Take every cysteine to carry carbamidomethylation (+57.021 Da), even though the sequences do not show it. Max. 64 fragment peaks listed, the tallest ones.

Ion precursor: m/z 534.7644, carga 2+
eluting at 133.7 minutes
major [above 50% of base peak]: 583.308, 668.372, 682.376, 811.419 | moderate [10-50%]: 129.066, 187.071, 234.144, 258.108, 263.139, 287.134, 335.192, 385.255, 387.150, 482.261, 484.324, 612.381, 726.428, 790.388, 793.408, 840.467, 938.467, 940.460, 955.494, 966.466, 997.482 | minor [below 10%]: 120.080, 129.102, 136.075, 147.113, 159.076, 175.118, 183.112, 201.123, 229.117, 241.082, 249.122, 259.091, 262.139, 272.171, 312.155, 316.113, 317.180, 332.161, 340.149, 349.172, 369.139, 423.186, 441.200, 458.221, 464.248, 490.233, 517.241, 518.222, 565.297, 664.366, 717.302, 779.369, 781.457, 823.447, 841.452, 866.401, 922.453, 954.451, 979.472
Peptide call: AGEEVTFTSK
Certainty: very high, 99%
Other contenders: none in contention
Modified residues: none
Molecular formula: C46H73N11O18
Calculated monoisotopic mass: 1067.5135 Da
Mass error: +0.7 ppm
Explained intensity: 58%
Cleavages seen: 9 of 9
Protein match: Trigger factor (tig, A0A2I1HZC6)
Observed mass: 1067.514 Da
Order not shown by the fragments: none
Assigned peaks:
120.080,immonium F
129.066,b(2)
129.102,y(1)-18
147.113,y(1)
159.076,GE-28 internal
183.112,VT-18 internal
187.071,GE internal
201.123,VT internal
229.117,EV internal
234.144,y(2)
241.082,EE-18 internal
249.122,TF internal
258.108,b(3)
259.091,EE internal
316.113,GEE internal
317.180,y(3)-18
335.192,y(3)
369.139,b(4)-18
387.150,b(4)
464.248,y(4)-18
482.261,y(4)
565.297,y(5)-18
583.308,y(5)
664.366,y(6)-18
682.376,y(6)
793.408,y(7)-18
811.419,y(7)
922.453,y(8)-18
940.460,y(8)
979.472,y(9)-18
997.482,y(9)

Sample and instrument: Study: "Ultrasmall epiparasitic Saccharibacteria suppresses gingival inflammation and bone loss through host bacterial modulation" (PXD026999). Derived from Schaalia odontolytica. The sample: material: cell wall; medium: brain heart infusion (BHI) broth; time: 24 h growth; extract: mutanolysin-released cell wall proteins. Proteins were digested with trypsin. Source instrument: Orbitrap Fusion.